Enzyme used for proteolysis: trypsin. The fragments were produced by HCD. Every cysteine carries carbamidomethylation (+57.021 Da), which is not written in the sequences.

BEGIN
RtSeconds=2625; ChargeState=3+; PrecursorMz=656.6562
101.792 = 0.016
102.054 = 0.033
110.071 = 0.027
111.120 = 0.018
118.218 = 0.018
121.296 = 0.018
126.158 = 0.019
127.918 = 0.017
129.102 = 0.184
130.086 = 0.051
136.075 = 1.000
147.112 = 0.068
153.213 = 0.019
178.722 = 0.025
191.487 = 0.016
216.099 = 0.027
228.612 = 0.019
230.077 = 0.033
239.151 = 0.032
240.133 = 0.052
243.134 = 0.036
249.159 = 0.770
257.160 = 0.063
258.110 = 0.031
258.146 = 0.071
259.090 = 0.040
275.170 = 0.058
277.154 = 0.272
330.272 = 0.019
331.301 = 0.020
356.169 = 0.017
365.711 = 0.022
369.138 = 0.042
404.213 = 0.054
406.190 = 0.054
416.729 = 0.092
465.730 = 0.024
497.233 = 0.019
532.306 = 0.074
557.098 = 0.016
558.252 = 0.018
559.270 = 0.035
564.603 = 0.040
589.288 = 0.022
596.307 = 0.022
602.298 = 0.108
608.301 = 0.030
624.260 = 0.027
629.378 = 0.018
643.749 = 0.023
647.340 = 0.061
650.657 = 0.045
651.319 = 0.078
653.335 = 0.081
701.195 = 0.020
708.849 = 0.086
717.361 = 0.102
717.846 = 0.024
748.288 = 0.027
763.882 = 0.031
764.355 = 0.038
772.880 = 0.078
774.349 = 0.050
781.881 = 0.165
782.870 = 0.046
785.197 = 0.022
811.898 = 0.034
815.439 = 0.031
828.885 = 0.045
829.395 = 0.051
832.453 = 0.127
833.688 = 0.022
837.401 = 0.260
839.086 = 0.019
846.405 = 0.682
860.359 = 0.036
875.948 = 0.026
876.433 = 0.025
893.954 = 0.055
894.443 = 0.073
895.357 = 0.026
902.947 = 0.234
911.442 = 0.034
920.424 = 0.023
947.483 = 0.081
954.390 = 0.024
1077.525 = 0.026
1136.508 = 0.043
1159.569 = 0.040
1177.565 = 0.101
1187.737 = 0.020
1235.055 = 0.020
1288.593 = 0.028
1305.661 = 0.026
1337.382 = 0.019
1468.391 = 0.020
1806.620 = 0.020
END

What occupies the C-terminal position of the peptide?
Lysine (K)

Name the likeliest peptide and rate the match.
YLEEQKTEN[Deamidated]GKDKEQK
Estimated probability: 0.99
Alternatives: nothing close

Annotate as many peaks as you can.
147.11 (y1), 275.17 (y2), 404.21 (y3), 532.31 (y4), 647.34 (y5), 832.45 (y7), 416.73 (y7++), 947.48 (y8), 1177.57 (y10), 589.29 (y10++), 1305.66 (y11), 653.34 (y11++), 717.36 (y12++), 781.88 (y13++), 846.41 (y14++), 564.60 (y14+++), 902.95 (y15++), 602.30 (y15+++), 277.15 (b2), 406.19 (b3), 1136.51 (b9), 782.87 (b13++), 129.10 (y1-H2O), 130.09 (y1-NH3), 257.16 (y2-H2O), 258.15 (y2-NH3), 465.73 (y8-NH3++), 1159.57 (y10-H2O), 708.85 (y12-NH3++), 772.88 (y13-H2O++), 837.40 (y14-H2O++), 893.95 (y15-H2O++), 894.44 (y15-NH3++), 249.16 (a2), 650.66 (p-H2O+++), 243.13 (internal-LE), 258.11 (internal-EQ), 259.09 (internal-EE), 102.05 (imm E), 136.08 (imm Y)